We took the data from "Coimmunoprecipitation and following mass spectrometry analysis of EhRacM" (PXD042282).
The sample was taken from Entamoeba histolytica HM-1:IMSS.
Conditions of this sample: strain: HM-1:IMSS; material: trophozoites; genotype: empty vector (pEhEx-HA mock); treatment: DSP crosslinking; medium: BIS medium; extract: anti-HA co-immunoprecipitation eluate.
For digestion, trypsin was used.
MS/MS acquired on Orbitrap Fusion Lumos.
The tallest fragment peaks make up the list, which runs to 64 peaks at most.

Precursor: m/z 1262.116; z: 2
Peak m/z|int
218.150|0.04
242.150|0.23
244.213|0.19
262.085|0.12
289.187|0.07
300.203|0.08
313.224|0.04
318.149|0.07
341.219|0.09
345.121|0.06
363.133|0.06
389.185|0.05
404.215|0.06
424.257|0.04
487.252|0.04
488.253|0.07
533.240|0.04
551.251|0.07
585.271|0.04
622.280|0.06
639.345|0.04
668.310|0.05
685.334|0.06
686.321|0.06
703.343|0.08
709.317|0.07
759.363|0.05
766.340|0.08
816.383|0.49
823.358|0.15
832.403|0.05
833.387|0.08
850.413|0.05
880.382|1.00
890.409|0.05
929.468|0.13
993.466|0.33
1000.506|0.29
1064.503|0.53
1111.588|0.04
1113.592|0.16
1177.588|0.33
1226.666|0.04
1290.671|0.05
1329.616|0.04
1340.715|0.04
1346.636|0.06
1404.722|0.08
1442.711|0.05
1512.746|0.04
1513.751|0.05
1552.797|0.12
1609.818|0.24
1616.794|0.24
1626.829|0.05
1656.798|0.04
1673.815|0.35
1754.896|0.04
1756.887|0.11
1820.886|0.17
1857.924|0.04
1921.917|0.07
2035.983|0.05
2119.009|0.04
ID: GLAVM[Oxidation]NTFGPDNIIAIGGGSAM[Oxidation]DAAK
How sure: firm
Modified residues: oxidation on M5 and oxidation on M22
Molecular formula: C107H175N29O37S2
Intensity explained: 93%
Measured neutral mass: 2522.217 Da
Order taken from the database: G1-A3, P10-D11, S20-A21, A25-K26
Ions assigned: 218.150 y2, 242.150 b3, 262.085 internal-M[Oxidation]N, 289.187 y3, 313.224 a4, 318.149 internal-AVM[Oxidation], 341.219 b4, 345.121 internal-M[Oxidation]NT-H2O, 363.133 internal-M[Oxidation]NT, 404.215 y4, 424.257 b5-CH4SO, 487.252 y5-CH4SO, 488.253 b5, 533.240 y5-H2O, 551.251 y5, 585.271 b6-NH3, 639.345 b7-CH4SO, 685.334 b7-H2O, 686.321 b7-NH3, 703.343 b7, 709.317 y7, 759.363 y9-CH4SO, 766.340 y8, 816.383 y10-CH4SO, 823.358 y9, 832.403 b8-H2O, 833.387 b8-NH3, 850.413 b8, 880.382 y10, 890.409 b9-NH3, 929.468 y11-CH4SO, 993.466 y11, 1000.506 y12-CH4SO, 1064.503 y12, 1113.592 y13-CH4SO, 1177.588 y13, 1226.666 y14-CH4SO, 1290.671 y14, 1329.616 b13-NH3, 1340.715 y15-CH4SO, 1346.636 b13, 1404.722 y15, 1442.711 b14-NH3, 1512.746 b15-H2O, 1513.751 b15-H2O M+1, 1552.797 y17-CH4SO, 1609.818 y18-CH4SO, 1616.794 y17, 1626.829 b16-NH3, 1656.798 y18-NH3, 1673.815 y18, 1756.887 y19-CH4SO, 1820.886 y19, 1857.924 y20-CH4SO, 1921.917 y20, 2035.983 y21, 2119.009 y22-CH4SO